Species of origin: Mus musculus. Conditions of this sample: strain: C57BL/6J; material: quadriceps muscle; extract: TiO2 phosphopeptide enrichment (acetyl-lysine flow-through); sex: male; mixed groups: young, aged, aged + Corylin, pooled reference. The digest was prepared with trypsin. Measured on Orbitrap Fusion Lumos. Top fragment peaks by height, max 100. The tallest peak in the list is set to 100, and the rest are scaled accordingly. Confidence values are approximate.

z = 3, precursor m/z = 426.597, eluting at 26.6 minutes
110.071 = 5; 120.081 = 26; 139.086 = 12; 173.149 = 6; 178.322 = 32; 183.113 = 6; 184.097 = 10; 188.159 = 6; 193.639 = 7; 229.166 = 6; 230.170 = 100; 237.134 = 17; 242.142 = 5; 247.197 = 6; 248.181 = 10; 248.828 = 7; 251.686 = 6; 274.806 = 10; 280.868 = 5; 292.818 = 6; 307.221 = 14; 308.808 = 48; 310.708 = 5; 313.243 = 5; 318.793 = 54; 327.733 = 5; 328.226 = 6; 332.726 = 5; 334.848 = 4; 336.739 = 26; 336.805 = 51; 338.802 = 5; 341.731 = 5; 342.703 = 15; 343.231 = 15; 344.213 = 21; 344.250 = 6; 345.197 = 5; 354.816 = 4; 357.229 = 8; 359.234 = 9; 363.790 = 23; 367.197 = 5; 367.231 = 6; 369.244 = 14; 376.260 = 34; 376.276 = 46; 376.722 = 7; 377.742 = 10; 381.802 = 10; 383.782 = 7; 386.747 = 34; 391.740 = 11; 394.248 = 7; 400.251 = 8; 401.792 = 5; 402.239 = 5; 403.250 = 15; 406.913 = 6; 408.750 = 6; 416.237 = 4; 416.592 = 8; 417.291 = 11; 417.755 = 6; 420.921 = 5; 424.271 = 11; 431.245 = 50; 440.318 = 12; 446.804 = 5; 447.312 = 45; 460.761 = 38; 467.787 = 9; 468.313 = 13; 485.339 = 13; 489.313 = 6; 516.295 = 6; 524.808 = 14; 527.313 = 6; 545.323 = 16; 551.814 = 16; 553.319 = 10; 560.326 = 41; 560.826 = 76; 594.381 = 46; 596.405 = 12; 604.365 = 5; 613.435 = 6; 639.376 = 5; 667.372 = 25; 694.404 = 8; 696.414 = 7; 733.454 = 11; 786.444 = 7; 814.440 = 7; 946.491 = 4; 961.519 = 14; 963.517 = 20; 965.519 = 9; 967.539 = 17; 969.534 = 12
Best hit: [+229.1629]-NSPRFAK[+229.1629] (probable)
PTMs: a TMT 6/10/11-plex tag on the N-terminus and a TMT 6/10/11-plex tag on K7
Chemical formula: C52[13C]8H98N14[15N]2O14
Explained intensity: 30%
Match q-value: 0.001
Neutral mass: 1276.769 Da
Order not shown by the fragments: P3-R4
Marked peaks: 230.17 is cleaved tag, 431.25 is b2+, 376.28 is y1+, 594.38 is y3+, 447.31 is y2+, 120.08 is immonium F, 667.37 is b4-NH3+, 344.21 is b1+, 342.70 is b4++, 403.25 is a2+, 733.45 is y4-NH3+, 424.27 is y5++, 467.79 is y6++, 814.44 is b5-NH3+, 367.23 is y4-NH3++, 420.92 is prec-NH3+++, 416.24 is b5++